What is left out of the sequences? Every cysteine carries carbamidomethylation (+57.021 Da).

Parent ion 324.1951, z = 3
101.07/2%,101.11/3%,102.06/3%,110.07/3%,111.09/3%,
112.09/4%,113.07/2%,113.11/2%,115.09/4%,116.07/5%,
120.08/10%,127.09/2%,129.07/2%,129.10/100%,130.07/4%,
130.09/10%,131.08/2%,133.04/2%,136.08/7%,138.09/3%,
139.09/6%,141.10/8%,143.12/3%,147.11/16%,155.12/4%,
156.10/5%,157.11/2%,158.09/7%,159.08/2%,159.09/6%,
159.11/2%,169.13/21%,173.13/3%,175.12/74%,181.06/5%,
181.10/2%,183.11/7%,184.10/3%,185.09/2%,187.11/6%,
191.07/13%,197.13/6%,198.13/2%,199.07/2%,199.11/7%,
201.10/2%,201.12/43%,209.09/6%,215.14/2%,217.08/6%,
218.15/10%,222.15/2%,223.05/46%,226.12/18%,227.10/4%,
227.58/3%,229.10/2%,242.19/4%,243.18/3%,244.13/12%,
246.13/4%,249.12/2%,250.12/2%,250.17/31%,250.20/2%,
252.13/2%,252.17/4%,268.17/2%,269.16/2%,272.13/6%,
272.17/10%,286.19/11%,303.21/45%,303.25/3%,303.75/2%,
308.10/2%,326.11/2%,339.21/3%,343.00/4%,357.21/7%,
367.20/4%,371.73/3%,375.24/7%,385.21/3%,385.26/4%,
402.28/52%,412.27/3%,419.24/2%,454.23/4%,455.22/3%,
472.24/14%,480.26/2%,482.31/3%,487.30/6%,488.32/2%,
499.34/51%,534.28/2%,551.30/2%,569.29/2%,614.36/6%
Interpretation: DLKDPVKR
Estimated probability: 99%
Theoretical neutral mass: 969.5607 Da
Error: +2.8 ppm
Cleavages seen: 6 of 7
Protein match: 60S ribosomal protein L27 (RpL27, Q9VBN5)
Protein positions: 99-106
Organism: Drosophila melanogaster
Order not shown by the fragments: D1-L2
Peak labels: immonium K at 101.11, immonium R-NH3 at 112.09, y1-H2O+ at 157.11, y1-NH3+ at 158.09, PV-CO internal at 169.13, y1+ at 175.12, PV internal at 197.13, a2+ at 201.12, LK internal at 242.19, KD internal at 244.13, y4++ at 250.17, y2-NH3+ at 286.19, y2+ at 303.21, b3-H2O+ at 339.21, b3+ at 357.21, y6++ at 371.73, y3-NH3+ at 385.26, y3+ at 402.28, b4-H2O+ at 454.23, b4+ at 472.24, y4-NH3+ at 482.31, y4+ at 499.34, b5+ at 569.29, y5+ at 614.36

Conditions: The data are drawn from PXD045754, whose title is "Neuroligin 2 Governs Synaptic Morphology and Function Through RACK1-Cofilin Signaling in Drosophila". Organism(s): Drosophila melanogaster. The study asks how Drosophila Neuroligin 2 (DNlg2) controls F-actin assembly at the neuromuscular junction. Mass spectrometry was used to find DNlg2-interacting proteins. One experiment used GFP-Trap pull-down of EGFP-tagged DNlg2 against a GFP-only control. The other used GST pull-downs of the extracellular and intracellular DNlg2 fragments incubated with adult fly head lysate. Conditions of this sample: extract: affinity pull-down. Digestion enzyme: trypsin. The instrument in this experiment was Q Exactive; ions were fragmented by HCD.